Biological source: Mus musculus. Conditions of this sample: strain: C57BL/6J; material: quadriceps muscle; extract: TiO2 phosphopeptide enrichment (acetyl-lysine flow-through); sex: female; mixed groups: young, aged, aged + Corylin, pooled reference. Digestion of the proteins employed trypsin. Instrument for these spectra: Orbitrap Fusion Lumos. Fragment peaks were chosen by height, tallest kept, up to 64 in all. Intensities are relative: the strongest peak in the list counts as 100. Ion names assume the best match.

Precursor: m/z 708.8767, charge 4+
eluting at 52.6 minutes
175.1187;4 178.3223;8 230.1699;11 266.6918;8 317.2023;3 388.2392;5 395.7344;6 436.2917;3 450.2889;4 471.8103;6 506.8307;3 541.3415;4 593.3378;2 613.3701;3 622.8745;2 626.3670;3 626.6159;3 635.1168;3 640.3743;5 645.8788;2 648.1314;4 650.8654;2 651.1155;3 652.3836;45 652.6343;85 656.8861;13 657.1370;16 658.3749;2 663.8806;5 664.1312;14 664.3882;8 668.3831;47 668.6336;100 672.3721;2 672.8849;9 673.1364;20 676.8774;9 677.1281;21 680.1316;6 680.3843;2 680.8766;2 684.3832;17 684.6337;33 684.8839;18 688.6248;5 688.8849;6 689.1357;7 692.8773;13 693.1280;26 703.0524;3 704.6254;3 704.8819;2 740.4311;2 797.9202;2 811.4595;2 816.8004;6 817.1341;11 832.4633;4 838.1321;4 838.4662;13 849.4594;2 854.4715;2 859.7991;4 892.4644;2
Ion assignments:
175.1187	y1 +R
266.6918	y2²⁺ +K[TMT6plex]
395.7344	y4²⁺ +EE
622.8745	y8²⁺
317.2023	b1 +[TMT6plex]-S
388.2392	b2 +A
450.2889	b5²⁺ +PGK[TMT6plex]
506.8307	b6²⁺ +L
541.3415	b7-H3PO4²⁺
672.3721	b9-H3PO4²⁺
684.3832	precursor-H3PO4⁴⁺
692.8773	precursor-CH4SO⁴⁺
704.6254	precursor-NH3⁴⁺
230.1699	tag ion
684.6337	precursor-H3PO4⁴⁺ isotope
684.8839	precursor-H3PO4⁴⁺ 2nd isotope
693.1280	precursor-CH4SO⁴⁺ isotope
704.8819	precursor-NH3⁴⁺ isotope
Best match: [TMT6plex]-SAPGK[TMT6plex]LS[Phospho]M[Oxidation]DM[Oxidation]LVLEEEK[TMT6plex]R
Reliability: 90%
Chemical formula: C110[13C]12H210N26[15N]3O40PS2 | Error: -0.2 ppm | Matched intensity: 23% | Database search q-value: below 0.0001 | Protein: Ankyrin repeat domain-containing protein 2 (Ankrd2, Q9WV06) | Species: Mus musculus | Stretches of unproven order: P3-K5, S7-M10, L11-E14